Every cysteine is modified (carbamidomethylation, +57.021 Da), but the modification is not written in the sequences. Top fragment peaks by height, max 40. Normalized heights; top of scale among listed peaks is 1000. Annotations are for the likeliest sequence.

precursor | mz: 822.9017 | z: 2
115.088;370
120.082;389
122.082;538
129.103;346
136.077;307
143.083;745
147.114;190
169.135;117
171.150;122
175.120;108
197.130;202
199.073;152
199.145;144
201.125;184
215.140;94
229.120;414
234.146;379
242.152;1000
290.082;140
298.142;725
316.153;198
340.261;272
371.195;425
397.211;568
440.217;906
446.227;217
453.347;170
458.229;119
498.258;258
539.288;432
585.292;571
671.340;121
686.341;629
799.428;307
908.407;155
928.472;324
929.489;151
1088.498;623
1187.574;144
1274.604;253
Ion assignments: 147.114 -> y_1 +K, 234.146 -> y_2 +S, 397.211 -> y_3 +Y, 498.258 -> y_4 +T, 585.292 -> y_5 +S, 686.341 -> y_6 +T, 799.428 -> y_7 +L, 928.472 -> y_8 +E, 1088.498 -> y_9 +C, 1187.574 -> y_10 +V, 1274.604 -> y_11 +S, 143.083 -> b_1 +(+43.01)-V, 242.152 -> b_2 +V, 371.195 -> b_3 +E, 458.229 -> b_4 +S, 129.103 -> y_1-H2O, 440.217 -> b_4-H2O, 539.288 -> b_5-H2O, 115.088 -> a_1, 197.130 -> LT-H2O internal, 201.125 -> VE-CO internal, 215.140 -> LT internal, 229.120 -> VE internal, 290.082 -> CE internal, 298.142 -> VES-H2O internal, 316.153 -> VES internal, 136.077 -> imm Y
Potential peptides:
* (+43.01)-VVESVCELTSTYSK: 0.90
Elemental formula: C69H113N17O27S
Explained intensity: 80%
From protein: Secreted cystatin, putative (8053082, B7PKZ0)
Protein positions: 84-97
Organism: Ixodes scapularis
Order taken from the database: none

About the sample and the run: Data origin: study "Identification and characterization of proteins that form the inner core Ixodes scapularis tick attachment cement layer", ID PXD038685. The study covers Ixodes scapularis and Oryctolagus cuniculus. Conditions of this sample: extract: urea protein extract, trypsin digest. The protease used was trypsin. The mass spectrometer was Q Exactive HF.